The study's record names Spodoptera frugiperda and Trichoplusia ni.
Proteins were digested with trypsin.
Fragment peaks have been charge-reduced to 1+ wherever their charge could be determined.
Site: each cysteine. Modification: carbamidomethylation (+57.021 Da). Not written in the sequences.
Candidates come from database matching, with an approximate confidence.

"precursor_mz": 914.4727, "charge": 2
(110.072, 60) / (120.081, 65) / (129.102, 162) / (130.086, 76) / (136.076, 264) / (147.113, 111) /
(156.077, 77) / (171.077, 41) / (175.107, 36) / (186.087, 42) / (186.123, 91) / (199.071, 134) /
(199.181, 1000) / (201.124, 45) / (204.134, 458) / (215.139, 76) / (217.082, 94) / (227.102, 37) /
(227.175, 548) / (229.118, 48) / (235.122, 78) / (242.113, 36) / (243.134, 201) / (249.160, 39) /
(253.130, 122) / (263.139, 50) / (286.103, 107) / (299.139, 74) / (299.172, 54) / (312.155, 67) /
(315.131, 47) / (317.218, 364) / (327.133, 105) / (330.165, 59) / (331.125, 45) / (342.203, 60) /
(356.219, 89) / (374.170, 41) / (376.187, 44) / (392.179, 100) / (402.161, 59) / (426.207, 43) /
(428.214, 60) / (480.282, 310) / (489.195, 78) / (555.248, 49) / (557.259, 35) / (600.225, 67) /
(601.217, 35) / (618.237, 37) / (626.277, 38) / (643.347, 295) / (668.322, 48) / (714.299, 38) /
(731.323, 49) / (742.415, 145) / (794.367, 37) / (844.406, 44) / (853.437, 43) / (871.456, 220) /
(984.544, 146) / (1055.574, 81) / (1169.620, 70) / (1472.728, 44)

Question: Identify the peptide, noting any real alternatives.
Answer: LLESSENAIEVYYLGK
Confidence in the match: 99%

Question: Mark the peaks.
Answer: 147.11 -> y_1+, 204.13 -> y_2+, 317.22 -> y_3+, 480.28 -> y_4+, 643.35 -> y_5+, 742.42 -> y_6+, 871.46 -> y_7+, 984.54 -> y_8+, 1055.57 -> y_9+, 1169.62 -> y_10+, 1472.73 -> y_13+, 227.18 -> b_2+, 356.22 -> b_3+, 844.41 -> b_8+, 129.10 -> y_1-H2O+, 130.09 -> y_1-NH3+, 186.12 -> y_2-H2O+, 199.18 -> a_2+, 186.09 -> internal NA, 199.07 -> internal ES-H2O, 201.12 -> internal EV-CO, 215.14 -> internal LE-CO, 217.08 -> internal ES, 229.12 -> internal EV, 243.13 -> internal LE, 263.14 -> internal VY, 299.14 -> internal YY-CO, 299.17 -> internal NAI, 312.16 -> internal LES-H2O, 315.13 -> internal ENA, 327.13 -> internal YY, 330.17 -> internal LES, 331.13 -> internal SEN, 342.20 -> internal IEV, 374.17 -> internal EVY-H2O, 392.18 -> internal EVY, 402.16 -> internal SENA, 428.21 -> internal ENAI, 555.25 -> internal EVYY, 136.08 -> imm Y

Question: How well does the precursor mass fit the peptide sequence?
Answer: Compared with the calculated m/z (914.4724), the error amounts to +0.4 ppm.

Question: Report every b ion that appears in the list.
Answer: b2, b3 and b8.

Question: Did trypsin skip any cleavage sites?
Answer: Zero.

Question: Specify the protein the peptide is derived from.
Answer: Tetratricopeptide repeat protein 37 (LOC118266907, A0A9R0EIA7, Spodoptera frugiperda), residues 410 to 425.